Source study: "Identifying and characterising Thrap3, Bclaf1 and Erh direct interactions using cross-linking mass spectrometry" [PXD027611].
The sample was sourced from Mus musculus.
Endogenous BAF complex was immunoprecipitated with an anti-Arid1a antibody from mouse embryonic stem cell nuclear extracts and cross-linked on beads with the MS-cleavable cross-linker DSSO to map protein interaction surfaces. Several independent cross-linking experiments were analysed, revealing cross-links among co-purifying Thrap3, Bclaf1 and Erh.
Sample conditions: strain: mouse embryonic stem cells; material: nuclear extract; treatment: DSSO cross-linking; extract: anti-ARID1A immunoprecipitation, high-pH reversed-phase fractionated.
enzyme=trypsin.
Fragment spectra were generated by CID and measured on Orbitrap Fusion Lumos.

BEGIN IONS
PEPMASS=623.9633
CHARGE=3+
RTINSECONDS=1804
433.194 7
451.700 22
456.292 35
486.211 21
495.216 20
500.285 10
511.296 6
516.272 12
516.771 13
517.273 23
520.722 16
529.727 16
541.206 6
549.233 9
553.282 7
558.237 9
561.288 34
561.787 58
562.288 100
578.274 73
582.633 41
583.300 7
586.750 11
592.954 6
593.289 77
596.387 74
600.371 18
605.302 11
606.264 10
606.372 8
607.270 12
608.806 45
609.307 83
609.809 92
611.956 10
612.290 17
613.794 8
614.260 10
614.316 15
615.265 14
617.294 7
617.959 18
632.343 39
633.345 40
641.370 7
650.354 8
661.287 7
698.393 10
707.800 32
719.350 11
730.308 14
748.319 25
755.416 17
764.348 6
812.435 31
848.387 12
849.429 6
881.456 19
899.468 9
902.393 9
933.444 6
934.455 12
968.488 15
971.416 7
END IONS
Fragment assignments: y(4) = 456.292, y(6) = 641.370, y(7) = 698.393, y(8) = 755.416, y(9) = 812.435, y(10) = 899.468, y(11) = 968.488, y(13)++ = 561.787, y(14)++ = 605.302, y(16)++ = 719.350, b(4) = 433.194, b(6) = 661.287, b(7) = 748.319, b(9) = 902.393, b(9)++ = 451.700, b(10) = 971.416, b(10)++ = 486.211, b(11)++ = 529.727, b(12)++ = 558.237, b(13)++ = 586.750, b(14)++ = 615.265, b(16)++ = 707.800, b(19)++ = 848.387, y(10)-H2O = 881.456, b(7)-H2O = 730.308, b(11)-H2O++ = 520.722, b(12)-H2O++ = 549.233, parent-H2O+++ = 617.959
Plausible peptides:
  SHHAPMSPGS[-18.0106]SGGGGQPLAR (low)
  SHHAPMSPGSS[-18.0106]GGGGQPLAR (very low)
The site of the modification is ambiguous.
Source protein: AT-rich interactive domain-containing protein 1A (Arid1a, A2BH40) | Protein positions: 359-378